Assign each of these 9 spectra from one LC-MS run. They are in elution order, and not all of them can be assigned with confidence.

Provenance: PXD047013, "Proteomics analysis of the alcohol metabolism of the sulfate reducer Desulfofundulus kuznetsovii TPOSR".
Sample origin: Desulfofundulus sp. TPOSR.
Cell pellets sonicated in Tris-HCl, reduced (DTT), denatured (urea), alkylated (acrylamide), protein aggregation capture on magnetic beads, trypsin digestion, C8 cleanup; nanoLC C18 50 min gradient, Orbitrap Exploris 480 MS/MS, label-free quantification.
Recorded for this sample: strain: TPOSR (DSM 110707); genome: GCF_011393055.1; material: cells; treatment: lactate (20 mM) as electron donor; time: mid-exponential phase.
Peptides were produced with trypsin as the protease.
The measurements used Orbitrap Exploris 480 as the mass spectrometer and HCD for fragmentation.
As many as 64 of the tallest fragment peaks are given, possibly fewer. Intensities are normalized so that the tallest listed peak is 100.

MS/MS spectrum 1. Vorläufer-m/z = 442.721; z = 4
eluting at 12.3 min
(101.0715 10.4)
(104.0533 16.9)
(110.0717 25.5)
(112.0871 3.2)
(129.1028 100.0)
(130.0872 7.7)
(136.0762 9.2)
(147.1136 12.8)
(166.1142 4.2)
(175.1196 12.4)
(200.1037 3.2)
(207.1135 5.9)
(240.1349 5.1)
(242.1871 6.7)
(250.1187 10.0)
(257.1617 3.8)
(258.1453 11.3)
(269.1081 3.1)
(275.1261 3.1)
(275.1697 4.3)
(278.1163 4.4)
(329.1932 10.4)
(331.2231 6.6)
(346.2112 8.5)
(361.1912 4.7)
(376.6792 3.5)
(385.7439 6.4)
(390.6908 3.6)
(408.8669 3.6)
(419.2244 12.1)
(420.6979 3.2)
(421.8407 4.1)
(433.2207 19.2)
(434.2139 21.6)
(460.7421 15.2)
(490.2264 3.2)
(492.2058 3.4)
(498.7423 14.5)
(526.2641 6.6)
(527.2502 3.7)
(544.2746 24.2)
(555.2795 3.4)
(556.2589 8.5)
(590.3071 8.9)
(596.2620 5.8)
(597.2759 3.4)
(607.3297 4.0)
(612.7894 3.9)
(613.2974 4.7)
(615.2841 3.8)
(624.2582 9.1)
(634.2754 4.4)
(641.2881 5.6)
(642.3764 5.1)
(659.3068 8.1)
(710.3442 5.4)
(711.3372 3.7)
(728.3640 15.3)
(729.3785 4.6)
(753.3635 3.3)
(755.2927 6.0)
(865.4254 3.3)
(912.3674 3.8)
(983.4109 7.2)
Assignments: immonium Q 101.0715; immonium M 104.0533; immonium H 110.0717; y1-H2O 129.1028; y1-NH3 130.0872; immonium Y 136.0762; y1 147.1136; b2 242.1871; y2-H2O 257.1617; y2-NH3 258.1453; y2 275.1697; y3 346.2112; b10³⁺ 408.8669; b7²⁺ 433.2207; b8-NH3²⁺ 490.2264; b8²⁺ 498.7423; y5-H2O 526.2641; y5-NH3 527.2502; y5 544.2746; b9²⁺ 555.2795; b10²⁺ 612.7894; y6-H2O 641.2881; y6 659.3068; b6-NH3 711.3372; b6 728.3640; b7 865.4254
First choice: LKAYDHHMLDQ(-17.03)SAQK, probability 70% or something unlisted, probability 30%

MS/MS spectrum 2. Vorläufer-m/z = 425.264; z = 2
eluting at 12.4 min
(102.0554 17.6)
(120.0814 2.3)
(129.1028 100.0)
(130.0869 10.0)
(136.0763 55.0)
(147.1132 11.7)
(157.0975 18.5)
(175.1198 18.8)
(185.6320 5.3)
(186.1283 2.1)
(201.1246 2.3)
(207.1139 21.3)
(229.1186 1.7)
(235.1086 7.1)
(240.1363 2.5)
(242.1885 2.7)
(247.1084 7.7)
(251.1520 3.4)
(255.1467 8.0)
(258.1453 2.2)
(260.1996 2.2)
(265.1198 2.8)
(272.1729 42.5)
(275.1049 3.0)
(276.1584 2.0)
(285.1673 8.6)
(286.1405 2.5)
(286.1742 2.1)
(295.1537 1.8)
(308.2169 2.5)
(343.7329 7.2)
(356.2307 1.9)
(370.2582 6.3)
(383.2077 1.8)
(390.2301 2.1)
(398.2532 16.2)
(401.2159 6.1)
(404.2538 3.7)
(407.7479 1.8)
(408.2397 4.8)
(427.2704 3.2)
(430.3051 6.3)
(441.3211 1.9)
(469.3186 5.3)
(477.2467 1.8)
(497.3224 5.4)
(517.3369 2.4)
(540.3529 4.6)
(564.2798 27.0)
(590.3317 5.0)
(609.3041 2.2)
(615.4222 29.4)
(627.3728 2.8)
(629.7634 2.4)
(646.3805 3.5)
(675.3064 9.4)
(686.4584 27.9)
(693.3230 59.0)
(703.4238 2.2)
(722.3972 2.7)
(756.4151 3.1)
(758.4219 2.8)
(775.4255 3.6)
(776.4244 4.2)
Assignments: y1-H2O 129.1028; y1-NH3 130.0869; immonium Y 136.0763; y1 147.1132; a2 207.1139; b2 235.1086; y2-H2O 242.1885; y2 260.1996; y6²⁺ 308.2169; y7²⁺ 343.7329; internal GKGL 356.2307; y4 430.3051; b5 477.2467; b6 590.3317; y6 615.4222; y7 686.4584; b7 703.4238
First choice: YAGKGLLK, probability 99%
Theoretical neutral mass: 848.5120 Da

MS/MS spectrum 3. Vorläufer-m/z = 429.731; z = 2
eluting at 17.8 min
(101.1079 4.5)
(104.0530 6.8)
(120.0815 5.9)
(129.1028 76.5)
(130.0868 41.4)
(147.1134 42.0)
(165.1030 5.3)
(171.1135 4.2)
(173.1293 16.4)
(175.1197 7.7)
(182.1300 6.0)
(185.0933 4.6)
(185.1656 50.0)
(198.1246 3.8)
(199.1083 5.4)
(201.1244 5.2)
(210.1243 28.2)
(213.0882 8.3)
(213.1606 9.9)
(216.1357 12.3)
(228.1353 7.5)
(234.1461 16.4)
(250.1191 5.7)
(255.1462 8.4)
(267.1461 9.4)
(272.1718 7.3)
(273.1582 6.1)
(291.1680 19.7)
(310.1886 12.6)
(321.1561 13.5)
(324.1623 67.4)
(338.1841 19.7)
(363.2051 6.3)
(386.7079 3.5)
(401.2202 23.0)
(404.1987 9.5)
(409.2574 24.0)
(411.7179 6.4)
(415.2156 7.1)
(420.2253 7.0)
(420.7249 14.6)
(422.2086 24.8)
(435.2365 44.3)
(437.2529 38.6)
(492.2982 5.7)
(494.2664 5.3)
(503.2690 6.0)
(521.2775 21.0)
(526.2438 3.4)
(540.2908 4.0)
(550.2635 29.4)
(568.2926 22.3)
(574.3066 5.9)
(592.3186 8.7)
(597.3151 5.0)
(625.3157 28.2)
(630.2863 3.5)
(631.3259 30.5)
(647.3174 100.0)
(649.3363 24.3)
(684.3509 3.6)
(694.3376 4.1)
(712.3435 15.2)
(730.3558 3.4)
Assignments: none made
First choice: not identified

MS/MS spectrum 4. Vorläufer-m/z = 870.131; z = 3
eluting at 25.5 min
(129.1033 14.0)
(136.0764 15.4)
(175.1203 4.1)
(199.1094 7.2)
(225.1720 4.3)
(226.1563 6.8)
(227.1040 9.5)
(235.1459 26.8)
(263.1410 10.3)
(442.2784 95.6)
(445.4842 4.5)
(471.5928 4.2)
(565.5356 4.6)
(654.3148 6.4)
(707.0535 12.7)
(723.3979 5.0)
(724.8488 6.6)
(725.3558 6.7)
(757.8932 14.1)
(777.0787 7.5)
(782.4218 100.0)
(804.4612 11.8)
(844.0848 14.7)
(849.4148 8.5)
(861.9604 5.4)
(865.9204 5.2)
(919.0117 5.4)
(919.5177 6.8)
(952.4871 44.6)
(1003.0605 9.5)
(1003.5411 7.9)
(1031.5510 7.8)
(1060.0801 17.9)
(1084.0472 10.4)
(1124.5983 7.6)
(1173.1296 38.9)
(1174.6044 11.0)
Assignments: immonium Y 136.0764; y1 175.1203; internal PE-CO 199.1094; internal PE 227.1040; a2 235.1459; b2 263.1410; y4 442.2784; y25³⁺ 782.4218; y19²⁺ 919.0117; y19²⁺ isotope 919.5177; y21²⁺ 1003.0605; y23²⁺ 1060.0801; y24²⁺ 1124.5983; y25²⁺ 1173.1296
First choice: YVPEGGPAGGDGGRGGNVILKVDPGLR picked at isotope +1, probability 90%
Theoretical neutral mass: 2606.3565 Da

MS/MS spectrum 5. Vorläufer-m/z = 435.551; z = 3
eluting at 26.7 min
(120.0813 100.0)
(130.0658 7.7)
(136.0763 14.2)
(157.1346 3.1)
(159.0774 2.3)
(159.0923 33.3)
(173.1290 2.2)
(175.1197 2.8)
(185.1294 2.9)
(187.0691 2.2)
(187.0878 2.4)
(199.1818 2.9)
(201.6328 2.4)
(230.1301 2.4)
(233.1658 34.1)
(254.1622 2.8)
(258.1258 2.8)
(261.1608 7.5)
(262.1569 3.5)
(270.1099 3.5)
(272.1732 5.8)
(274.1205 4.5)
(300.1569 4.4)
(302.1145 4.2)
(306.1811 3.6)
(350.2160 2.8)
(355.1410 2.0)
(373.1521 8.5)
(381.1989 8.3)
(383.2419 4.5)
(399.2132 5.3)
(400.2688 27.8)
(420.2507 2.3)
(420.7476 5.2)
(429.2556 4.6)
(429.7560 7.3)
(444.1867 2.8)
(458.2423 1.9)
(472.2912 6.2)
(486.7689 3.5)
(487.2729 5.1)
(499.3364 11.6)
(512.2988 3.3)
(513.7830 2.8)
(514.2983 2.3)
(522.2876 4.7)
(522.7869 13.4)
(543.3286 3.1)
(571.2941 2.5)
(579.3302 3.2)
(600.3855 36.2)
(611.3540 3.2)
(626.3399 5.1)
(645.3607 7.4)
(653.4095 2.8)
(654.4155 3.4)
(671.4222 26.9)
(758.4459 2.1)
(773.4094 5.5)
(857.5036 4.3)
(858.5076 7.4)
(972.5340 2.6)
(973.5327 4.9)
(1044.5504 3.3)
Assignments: immonium F 120.0813; immonium Y 136.0763; y1 175.1197; internal PGD 270.1099; y3-H2O 381.1989; y3 399.2132; y4 512.2988; y10²⁺ 571.2941; y5 626.3399; y6 773.4094
First choice: YPGDVFNLHSR, probability 80% or something unlisted, probability 20%

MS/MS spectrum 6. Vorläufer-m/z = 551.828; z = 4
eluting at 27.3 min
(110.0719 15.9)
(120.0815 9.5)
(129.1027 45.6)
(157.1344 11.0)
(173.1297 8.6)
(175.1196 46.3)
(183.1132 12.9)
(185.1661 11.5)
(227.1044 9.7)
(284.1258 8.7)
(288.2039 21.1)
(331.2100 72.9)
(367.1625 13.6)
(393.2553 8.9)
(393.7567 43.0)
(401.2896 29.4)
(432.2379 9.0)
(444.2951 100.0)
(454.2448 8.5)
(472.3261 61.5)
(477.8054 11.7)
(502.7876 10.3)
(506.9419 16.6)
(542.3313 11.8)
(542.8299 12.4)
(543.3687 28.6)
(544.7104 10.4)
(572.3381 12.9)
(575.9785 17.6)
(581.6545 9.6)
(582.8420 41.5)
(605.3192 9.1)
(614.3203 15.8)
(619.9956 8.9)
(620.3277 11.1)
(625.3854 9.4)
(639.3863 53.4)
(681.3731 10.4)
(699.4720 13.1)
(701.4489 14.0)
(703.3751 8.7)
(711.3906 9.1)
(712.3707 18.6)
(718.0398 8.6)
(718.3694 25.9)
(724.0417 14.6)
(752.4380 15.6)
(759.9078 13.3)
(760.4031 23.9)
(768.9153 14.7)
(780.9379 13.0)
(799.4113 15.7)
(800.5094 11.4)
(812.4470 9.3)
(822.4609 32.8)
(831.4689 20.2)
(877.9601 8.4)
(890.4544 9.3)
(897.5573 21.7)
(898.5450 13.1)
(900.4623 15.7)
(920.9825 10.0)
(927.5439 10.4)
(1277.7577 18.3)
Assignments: immonium H 110.0719; y1 175.1196; internal PEG 284.1258; y3 331.2100; y4 444.2951; y5 543.3687; b11²⁺ 582.8420; b12²⁺ 639.3863; b14²⁺ 752.4380; b15²⁺ 780.9379; b16-H2O²⁺ 822.4609; b16²⁺ 831.4689; y9 927.5439; b12 1277.7577
First choice: KVGVVTTTLHQLPEGTVLGVR, probability 90%
Theoretical neutral mass: 2203.2689 Da

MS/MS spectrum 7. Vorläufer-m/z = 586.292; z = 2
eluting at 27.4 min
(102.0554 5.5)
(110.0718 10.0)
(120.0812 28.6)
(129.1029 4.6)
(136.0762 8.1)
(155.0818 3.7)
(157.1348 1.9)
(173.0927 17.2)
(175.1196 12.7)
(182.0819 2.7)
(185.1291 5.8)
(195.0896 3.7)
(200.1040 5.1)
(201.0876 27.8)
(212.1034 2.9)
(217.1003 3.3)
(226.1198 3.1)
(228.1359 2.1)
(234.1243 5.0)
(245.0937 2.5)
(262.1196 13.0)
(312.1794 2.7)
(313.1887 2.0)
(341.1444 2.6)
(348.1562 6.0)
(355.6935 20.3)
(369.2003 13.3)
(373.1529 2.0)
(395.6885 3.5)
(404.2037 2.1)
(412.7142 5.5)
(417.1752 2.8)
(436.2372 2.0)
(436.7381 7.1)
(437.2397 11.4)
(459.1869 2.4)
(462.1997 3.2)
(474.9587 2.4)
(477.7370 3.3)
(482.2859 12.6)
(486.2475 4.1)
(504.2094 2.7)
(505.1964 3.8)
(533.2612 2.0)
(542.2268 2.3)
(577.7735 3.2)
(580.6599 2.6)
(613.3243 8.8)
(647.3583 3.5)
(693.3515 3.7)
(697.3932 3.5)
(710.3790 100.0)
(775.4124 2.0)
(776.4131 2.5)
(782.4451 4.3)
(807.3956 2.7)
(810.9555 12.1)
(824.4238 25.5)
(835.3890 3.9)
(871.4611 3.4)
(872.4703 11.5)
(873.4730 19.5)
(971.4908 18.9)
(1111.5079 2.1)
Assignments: immonium E 102.0554; immonium H 110.0718; immonium F 120.0812; a2 173.0927; y1 175.1196; internal GH 195.0896; b2 201.0876; internal NP 212.1034; internal FN-CO 234.1243; internal FN 262.1196; y2 312.1794; b3 348.1562; y6²⁺ 355.6935; y3 369.2003; y7-NH3²⁺ 404.2037; y7²⁺ 412.7142; b4 462.1997; y8-NH3²⁺ 477.7370; y4 482.2859; y8²⁺ 486.2475; b5-NH3 542.2268; prec-NH3²⁺ 577.7735; y5 613.3243; y6-NH3 693.3515; y6 710.3790; y7-NH3 807.3956; y7 824.4238; y8 971.4908
First choice: AEFNPMLGHR, probability 99%
Theoretical neutral mass: 1170.5604 Da

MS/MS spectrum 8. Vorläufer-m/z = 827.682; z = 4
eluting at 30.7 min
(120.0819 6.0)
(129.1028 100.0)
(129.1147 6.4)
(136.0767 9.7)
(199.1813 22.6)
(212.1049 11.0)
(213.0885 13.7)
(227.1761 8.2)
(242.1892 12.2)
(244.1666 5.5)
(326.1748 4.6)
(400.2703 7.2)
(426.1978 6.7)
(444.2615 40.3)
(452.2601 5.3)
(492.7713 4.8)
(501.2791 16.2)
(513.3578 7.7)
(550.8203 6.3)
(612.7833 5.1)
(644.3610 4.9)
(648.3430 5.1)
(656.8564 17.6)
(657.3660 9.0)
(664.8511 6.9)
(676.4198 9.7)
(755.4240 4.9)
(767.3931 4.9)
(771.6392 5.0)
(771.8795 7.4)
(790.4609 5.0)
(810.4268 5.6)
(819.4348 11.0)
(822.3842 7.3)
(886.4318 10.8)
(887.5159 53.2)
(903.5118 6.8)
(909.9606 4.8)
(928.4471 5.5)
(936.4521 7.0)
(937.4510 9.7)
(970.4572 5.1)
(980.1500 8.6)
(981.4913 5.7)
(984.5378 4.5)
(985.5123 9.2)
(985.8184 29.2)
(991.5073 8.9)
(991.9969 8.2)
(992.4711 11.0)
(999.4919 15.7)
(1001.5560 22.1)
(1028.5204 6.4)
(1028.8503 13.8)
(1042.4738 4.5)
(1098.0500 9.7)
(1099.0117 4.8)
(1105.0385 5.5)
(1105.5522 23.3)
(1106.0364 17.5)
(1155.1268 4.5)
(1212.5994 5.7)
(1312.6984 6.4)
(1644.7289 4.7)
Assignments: none made
First choice: no reliable match

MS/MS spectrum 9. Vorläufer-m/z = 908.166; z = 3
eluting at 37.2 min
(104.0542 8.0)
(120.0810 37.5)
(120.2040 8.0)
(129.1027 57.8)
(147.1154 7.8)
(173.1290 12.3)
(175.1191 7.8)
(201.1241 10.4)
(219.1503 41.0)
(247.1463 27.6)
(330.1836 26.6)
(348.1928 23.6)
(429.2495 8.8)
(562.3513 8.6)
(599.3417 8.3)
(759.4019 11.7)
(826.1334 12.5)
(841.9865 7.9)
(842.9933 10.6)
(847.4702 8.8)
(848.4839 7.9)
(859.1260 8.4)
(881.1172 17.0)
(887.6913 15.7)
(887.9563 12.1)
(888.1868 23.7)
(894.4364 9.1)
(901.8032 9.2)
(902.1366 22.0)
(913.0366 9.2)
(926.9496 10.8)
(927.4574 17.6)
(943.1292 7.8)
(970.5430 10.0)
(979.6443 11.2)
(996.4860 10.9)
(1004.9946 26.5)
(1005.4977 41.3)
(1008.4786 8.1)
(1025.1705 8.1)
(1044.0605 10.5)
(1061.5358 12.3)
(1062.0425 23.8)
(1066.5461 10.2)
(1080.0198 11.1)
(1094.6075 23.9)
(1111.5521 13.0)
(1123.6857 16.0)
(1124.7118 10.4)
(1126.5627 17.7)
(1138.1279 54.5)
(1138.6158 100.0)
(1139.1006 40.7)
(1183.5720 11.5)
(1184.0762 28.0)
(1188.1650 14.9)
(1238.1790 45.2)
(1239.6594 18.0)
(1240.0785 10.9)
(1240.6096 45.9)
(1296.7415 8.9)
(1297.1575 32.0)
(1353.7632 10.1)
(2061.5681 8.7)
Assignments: immonium F 120.0810; y1-H2O 129.1027; y1 147.1154; a2 219.1503; b2 247.1463; b3-H2O 330.1836; b3 348.1928; b4-H2O 429.2495; y10²⁺ 562.3513; y16²⁺ 913.0366; y17²⁺ 970.5430; b9-H2O 1008.4786; y19²⁺ 1094.6075; y20²⁺ 1138.1279; y22²⁺ 1238.1790; b11 1240.6096
First choice: FVTVSTFDEITKTEPEKSLLVPLK picked at isotope +1, probability 90%
Theoretical neutral mass: 2720.4888 Da